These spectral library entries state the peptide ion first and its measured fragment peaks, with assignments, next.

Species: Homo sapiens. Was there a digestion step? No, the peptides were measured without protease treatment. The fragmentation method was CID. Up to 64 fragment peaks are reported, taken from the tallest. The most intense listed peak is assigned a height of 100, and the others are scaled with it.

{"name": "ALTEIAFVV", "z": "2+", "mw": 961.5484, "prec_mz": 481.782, "mz": [849.379, 845.480, 831.370, 827.468, 813.367, 799.400, 792.416, 782.376, 762.347, 746.410, 744.332, 735.390, 734.349, 730.378, 718.292, 716.399, 712.370, 649.263, 615.351, 608.331, 599.341, 599.284, 560.272, 548.344, 530.262, 528.304, 502.266, 465.233, 464.274, 464.214, 463.773, 463.721, 463.256, 461.262, 459.224, 458.731, 455.765, 435.260, 424.714, 423.244, 422.752, 416.188, 415.221, 414.239, 400.203, 387.705, 381.677, 368.180, 364.224, 364.187, 348.176, 346.176, 281.150, 247.144, 245.186, 233.092, 231.098, 217.155, 205.097, 201.124, 178.245, 173.129, 151.132, 136.076], "intensity": [15, 21, 23, 5, 2, 100, 3, 2, 63, 11, 2, 3, 4, 12, 3, 2, 3, 4, 25, 2, 28, 8, 2, 3, 4, 10, 5, 2, 34, 2, 4, 2, 10, 4, 12, 3, 2, 14, 4, 4, 3, 2, 2, 2, 14, 3, 12, 3, 18, 7, 17, 20, 38, 3, 2, 2, 3, 4, 5, 18, 4, 17, 4, 7], "ion": ["", "b8", "", "b8-H2O", "", "", "", "", "", "b7", "", "", "", "", "", "", "", "", "", "", "b6", "", "", "y5", "", "b5", "", "", "", "", "", "", "", "", "", "", "", "y4", "", "", "", "", "b4", "", "", "", "", "", "y3", "", "", "", "", "", "", "", "", "y2", "", "", "", "", "", ""]}
Probability: 0.99

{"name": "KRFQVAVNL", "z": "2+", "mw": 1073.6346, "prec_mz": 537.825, "mz": [958.549, 946.548, 944.536, 844.476, 830.425, 829.506, 827.454, 812.480, 801.512, 772.488, 756.416, 730.437, 722.469, 713.408, 659.400, 642.374, 631.409, 594.374, 560.332, 529.316, 528.821, 520.307, 515.317, 514.823, 506.803, 506.309, 481.283, 479.777, 472.774, 472.278, 470.771, 463.765, 463.250, 458.281, 454.760, 449.765, 444.260, 422.741, 422.266, 418.279, 416.251, 415.256, 414.229, 406.743, 406.251, 401.259, 392.746, 379.738, 365.722, 357.207, 345.213, 286.140, 285.203, 285.156, 276.134, 246.145, 229.118, 228.134, 214.119, 212.092, 211.108, 200.140, 187.108, 166.086], "intensity": [4, 5, 3, 4, 2, 100, 5, 6, 4, 2, 2, 37, 3, 5, 33, 3, 4, 2, 10, 11, 10, 5, 12, 6, 5, 3, 23, 8, 34, 32, 3, 18, 2, 3, 4, 4, 3, 5, 3, 3, 3, 21, 9, 4, 2, 9, 3, 2, 6, 2, 5, 3, 4, 3, 4, 23, 11, 6, 5, 7, 3, 4, 2, 2], "ion": ["", "y8", "", "", "", "b7", "", "b7-NH3", "a7", "", "", "b6", "", "b6-NH3", "b5", "b5-NH3", "a5", "", "b4", "precursor-NH3^2", "precursor-H2O^2", "", "y5", "", "", "", "", "", "", "b8^2", "", "b8-NH3^2", "", "", "", "", "", "", "", "", "y4", "b7^2", "", "b7-NH3^2", "b7-H2O^2", "", "", "", "b6^2", "b6-NH3^2", "y3", "", "b2", "int. AVN", "int. FQ", "y2", "y2-NH3", "y2-H2O", "int. VN", "", "", "", "", ""]}
Probability: 0.99

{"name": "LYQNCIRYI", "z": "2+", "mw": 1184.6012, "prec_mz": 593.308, "mz": [1021.527, 1020.536, 1019.517, 949.490, 909.459, 908.449, 892.440, 891.441, 806.344, 781.399, 747.386, 747.049, 746.715, 731.423, 723.366, 723.035, 718.368, 718.031, 717.697, 699.673, 677.314, 623.279, 618.339, 576.217, 575.354, 575.232, 574.728, 571.723, 570.733, 570.303, 563.262, 562.718, 562.327, 561.714, 549.731, 537.265, 536.765, 528.256, 527.266, 520.170, 519.250, 511.656, 510.768, 510.257, 510.219, 507.200, 501.766, 497.167, 496.770, 490.689, 475.248, 467.687, 455.233, 454.226, 446.225, 405.213, 392.719, 355.070, 285.010, 277.155, 266.999, 249.160, 237.123, 178.242], "intensity": [6, 14, 7, 19, 57, 7, 8, 7, 7, 32, 10, 14, 19, 24, 8, 9, 8, 10, 6, 7, 14, 40, 13, 7, 7, 17, 14, 27, 7, 11, 14, 10, 30, 9, 11, 8, 8, 11, 12, 26, 12, 8, 40, 7, 7, 7, 8, 6, 31, 10, 8, 6, 19, 7, 9, 6, 6, 100, 10, 14, 9, 20, 7, 7], "ion": ["", "", "", "", "y7", "", "y7-NH3", "b7", "", "y6", "", "", "", "", "", "", "", "", "", "", "", "", "", "", "", "", "", "", "", "", "", "", "", "", "", "y8^2 iso1", "y8^2", "y8-NH3^2", "", "", "b4", "", "", "", "", "", "", "", "", "", "", "", "y7^2", "", "b7^2", "b3", "", "", "", "b2", "", "a2", "", ""]}
Probability: 0.99

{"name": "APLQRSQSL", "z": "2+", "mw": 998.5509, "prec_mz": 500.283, "mz": [928.527, 868.466, 854.508, 831.469, 814.448, 801.483, 783.472, 781.432, 718.385, 670.388, 653.373, 648.818, 627.398, 613.343, 599.353, 590.325, 566.339, 517.801, 482.767, 482.269, 482.199, 481.826, 481.277, 477.778, 477.278, 468.803, 468.247, 464.764, 460.757, 459.725, 456.251, 455.760, 452.238, 444.283, 444.244, 443.249, 440.298, 435.276, 434.736, 434.705, 426.762, 425.728, 421.235, 420.737, 417.219, 416.239, 412.229, 410.241, 409.201, 408.196, 403.856, 402.271, 399.215, 391.220, 355.700, 339.201, 335.697, 331.161, 282.181, 254.161, 219.134, 178.246, 169.097, 151.131], "intensity": [4, 5, 20, 43, 6, 5, 13, 51, 44, 37, 11, 5, 5, 5, 10, 30, 15, 6, 10, 10, 6, 6, 5, 31, 6, 7, 5, 100, 5, 7, 17, 10, 9, 8, 5, 7, 5, 5, 22, 5, 5, 14, 10, 8, 7, 11, 7, 6, 7, 4, 5, 4, 6, 13, 7, 7, 6, 7, 5, 5, 18, 18, 6, 18], "ion": ["y8", "b8", "", "y7", "y7-NH3", "", "", "b7", "y6", "", "b6", "", "", "", "", "y5", "b5", "", "", "", "", "", "", "", "", "", "", "y8^2", "", "", "y8-NH3^2", "y8-H2O^2", "", "", "", "", "", "", "b8^2", "", "", "b8-H2O^2", "", "", "", "y7^2", "", "b4", "", "", "", "", "", "b7^2", "", "int. PLQ", "", "", "b3", "", "y2", "", "b2", ""]}
Probability: 0.99

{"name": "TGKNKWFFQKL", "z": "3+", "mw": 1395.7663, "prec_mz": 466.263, "mz": [868.473, 758.384, 730.431, 682.393, 648.366, 642.349, 633.343, 624.830, 619.856, 582.834, 576.308, 569.721, 569.296, 560.786, 560.327, 559.969, 559.320, 555.809, 545.611, 535.325, 530.521, 529.309, 505.266, 454.587, 454.256, 452.290, 451.588, 450.929, 449.197, 449.115, 448.196, 447.766, 445.913, 445.584, 445.186, 443.745, 434.740, 432.581, 431.732, 428.570, 426.226, 424.201, 422.727, 417.738, 416.889, 415.770, 413.573, 412.221, 401.215, 387.203, 380.137, 371.227, 358.198, 349.191, 344.200, 306.160, 285.134, 284.664, 260.197, 240.134, 201.123, 178.251, 178.241, 151.134], "intensity": [8, 10, 7, 65, 27, 100, 77, 14, 29, 9, 8, 15, 26, 14, 14, 7, 8, 31, 8, 52, 8, 31, 10, 12, 11, 8, 50, 10, 16, 16, 8, 7, 9, 9, 8, 6, 13, 15, 39, 20, 14, 14, 8, 12, 7, 7, 14, 12, 13, 7, 7, 12, 54, 13, 19, 6, 7, 10, 10, 8, 6, 9, 8, 17], "ion": ["y6", "", "", "y5", "y10^2", "", "b10^2", "b10-NH3^2", "y9^2", "", "", "", "b9^2", "b9-NH3^2", "", "", "", "y8^2", "", "y4", "", "b5", "b8^2", "", "", "", "", "", "", "", "", "", "", "", "", "", "y6^2", "y10^3", "b7^2", "", "y6-NH3^2", "", "b7-H2O^2", "", "", "", "y9^3", "", "b4", "", "", "y3-NH3", "b6^2", "b6-H2O^2", "", "", "", "", "y2", "", "", "", "", ""]}
Probability: 0.99